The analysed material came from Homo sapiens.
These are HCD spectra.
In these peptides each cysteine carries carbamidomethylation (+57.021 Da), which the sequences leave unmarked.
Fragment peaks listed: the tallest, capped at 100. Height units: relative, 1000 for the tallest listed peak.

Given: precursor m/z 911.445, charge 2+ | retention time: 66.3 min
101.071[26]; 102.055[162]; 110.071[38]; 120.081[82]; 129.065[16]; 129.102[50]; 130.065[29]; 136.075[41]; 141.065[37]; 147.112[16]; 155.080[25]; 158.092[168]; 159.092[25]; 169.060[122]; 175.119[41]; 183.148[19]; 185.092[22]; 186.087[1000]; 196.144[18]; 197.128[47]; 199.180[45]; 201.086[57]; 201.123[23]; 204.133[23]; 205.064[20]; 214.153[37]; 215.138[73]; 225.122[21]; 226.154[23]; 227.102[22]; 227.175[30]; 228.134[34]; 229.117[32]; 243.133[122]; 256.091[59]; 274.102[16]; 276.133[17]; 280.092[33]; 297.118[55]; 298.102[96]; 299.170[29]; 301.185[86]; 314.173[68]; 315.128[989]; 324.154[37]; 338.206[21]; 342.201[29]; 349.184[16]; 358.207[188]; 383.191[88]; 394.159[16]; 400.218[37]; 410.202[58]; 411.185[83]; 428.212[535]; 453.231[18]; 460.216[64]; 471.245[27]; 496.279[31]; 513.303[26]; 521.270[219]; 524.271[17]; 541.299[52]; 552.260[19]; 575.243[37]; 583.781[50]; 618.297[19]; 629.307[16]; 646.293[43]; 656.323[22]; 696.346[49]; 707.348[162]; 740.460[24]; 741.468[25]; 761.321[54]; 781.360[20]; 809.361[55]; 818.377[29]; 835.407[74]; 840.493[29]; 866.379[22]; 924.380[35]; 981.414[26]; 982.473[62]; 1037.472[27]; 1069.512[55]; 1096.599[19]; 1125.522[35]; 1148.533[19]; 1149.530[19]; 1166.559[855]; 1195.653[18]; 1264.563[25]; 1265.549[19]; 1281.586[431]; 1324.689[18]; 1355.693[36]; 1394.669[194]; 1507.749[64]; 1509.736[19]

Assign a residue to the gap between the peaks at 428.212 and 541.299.
The gap comes to 113.087. The residue that fits is leucine or isoleucine (L/I), residue mass 113.084.

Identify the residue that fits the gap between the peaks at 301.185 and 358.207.
Measured gap 57.022 versus residue mass 57.021: a match to glycine (G).

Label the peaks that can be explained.
186.087 is b2, 315.128 is b3, 1166.559 is y10, 428.212 is b4, 1281.586 is y11, 521.270 is y5, 1394.669 is y12, 358.207 is y4, 158.092 is a2, 102.055 is imm. E, 707.348 is y6, 243.133 is int. EL, 169.060 is b2-NH3, 298.102 is b3-NH3, 301.185 is y3, 411.185 is b4-NH3, 120.081 is imm. F, 835.407 is y7, 215.138 is int. EL-CO, 460.216 is int. PSFQ, 1507.749 is y13, 982.473 is y8, 410.202 is b4-H2O, 201.086 is int. AE, 809.361 is int. PSFQWY, 297.118 is b3-H2O, 1069.512 is y9, 541.299 is b5, 583.781 is y10++, 199.180 is int. LI-CO, 646.293 is int. PSFQW, 136.075 is imm. Y, 400.218 is a4, 229.117 is int. ID, 227.175 is int. LI, 818.377 is y7-NH3, 342.201 is int. LID, 471.245 is int. ELID, 101.071 is imm. Q, 513.303 is a5, 159.092 is imm. W, 1264.563 is y11-NH3, 155.080 is int. GP, 226.154 is int. PK, 201.123 is int. ID-CO, 204.133 is y2, 185.092 is int. PS, 656.323 is b6, 225.122 is int. EL-H2O, 1149.530 is y10-NH3, 524.271 is b5-NH3, 276.133 is int. FQ

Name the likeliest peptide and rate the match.
  NAELIDPSFQWYGPKG (0.99)

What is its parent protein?
Zona pellucida-binding protein 1 (ZPBP, Q9BS86), residues 92 to 107.

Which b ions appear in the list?
b2, b3, b4, b5 and b6.

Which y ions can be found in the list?
y2, y3, y4, y5, y6, y7, y8, y9, y10, y11, y12 and y13.

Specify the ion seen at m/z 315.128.
The ion b3 accounts for m/z 315.128: the first 3 residues (NAE), charge 1+.